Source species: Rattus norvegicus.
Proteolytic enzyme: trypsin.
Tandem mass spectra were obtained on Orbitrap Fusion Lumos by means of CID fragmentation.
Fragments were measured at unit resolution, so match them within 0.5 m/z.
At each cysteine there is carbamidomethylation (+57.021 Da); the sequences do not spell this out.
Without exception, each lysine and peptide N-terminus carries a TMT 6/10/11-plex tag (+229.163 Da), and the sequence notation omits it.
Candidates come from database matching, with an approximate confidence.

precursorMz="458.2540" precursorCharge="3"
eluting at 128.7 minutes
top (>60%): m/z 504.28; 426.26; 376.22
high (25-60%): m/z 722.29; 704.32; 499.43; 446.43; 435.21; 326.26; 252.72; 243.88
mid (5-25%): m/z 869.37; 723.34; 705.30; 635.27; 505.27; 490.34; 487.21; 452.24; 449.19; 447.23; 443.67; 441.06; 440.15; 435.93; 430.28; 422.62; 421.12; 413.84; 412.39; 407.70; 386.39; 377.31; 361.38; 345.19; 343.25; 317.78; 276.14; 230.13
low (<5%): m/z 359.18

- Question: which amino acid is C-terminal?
  That is lysine (K).

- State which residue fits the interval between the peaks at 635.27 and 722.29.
  Measured gap 87.02 versus residue mass 87.03: a match to serine (S).

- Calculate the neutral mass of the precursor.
  1371.740 Da, obtained as 3 × (m/z − 1.00728).

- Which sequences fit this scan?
  FEESFQK (confident)

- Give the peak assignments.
  y2²⁺ 252.72 | y3²⁺ 326.26 | y1-NH3 359.18 | y1 376.22 | y1 isotope 377.31 | b5-H2O²⁺ 426.26 | b5²⁺ 435.21 | parent-H2O³⁺ 452.24 | y2-NH3 487.21 | b6²⁺ 499.43 | y2 504.28 | y2 isotope 505.27 | b3 635.27 | b4-H2O 704.32 | b4-H2O isotope 705.30 | b4 722.29 | b4 isotope 723.34 | b5 869.37

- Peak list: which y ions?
  y1, y2 and y3.

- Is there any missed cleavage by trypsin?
  No, none.

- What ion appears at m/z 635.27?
  The ion b3 gives the peak at m/z 635.27; it corresponds to the first 3 residues (FEE), charge 1+.